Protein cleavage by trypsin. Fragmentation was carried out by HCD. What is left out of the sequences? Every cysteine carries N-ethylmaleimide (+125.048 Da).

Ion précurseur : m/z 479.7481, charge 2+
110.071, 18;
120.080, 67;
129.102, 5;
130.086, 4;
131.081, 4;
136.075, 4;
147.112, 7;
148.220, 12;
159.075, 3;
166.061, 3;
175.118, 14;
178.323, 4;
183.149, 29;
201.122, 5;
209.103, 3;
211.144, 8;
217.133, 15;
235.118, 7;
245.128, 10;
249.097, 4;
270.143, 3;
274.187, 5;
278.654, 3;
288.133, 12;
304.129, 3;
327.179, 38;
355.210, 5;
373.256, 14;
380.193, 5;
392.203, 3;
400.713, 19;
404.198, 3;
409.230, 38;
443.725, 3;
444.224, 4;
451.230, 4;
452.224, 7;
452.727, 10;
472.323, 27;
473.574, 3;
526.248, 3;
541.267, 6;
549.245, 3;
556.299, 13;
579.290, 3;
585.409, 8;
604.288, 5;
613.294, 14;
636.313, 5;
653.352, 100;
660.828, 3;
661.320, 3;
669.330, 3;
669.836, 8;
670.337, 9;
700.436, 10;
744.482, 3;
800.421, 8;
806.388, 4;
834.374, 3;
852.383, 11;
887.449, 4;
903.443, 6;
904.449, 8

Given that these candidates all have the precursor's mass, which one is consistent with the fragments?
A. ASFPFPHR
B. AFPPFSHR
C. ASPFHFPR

A fits best. The b and y ion matches total 11 for A, 3 for B and 8 for C.

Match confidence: almost certain
Fragment annotation:
y1 +R	175.118
y3 +PH	409.230
y4 +F	556.299
y4^2	278.654
y5 +P	653.352
y5^2	327.179
y6 +F	800.421
y6^2	400.713
y7 +S	887.449
y7^2	444.224
b2 +AS	159.075
y3-NH3	392.203
y4-NH3^2	270.143
b3-H2O	288.133
a2	131.081
FP-CO internal	217.133
PH internal	235.118
FP internal	245.128
Imm-H	110.071
Imm-F	120.080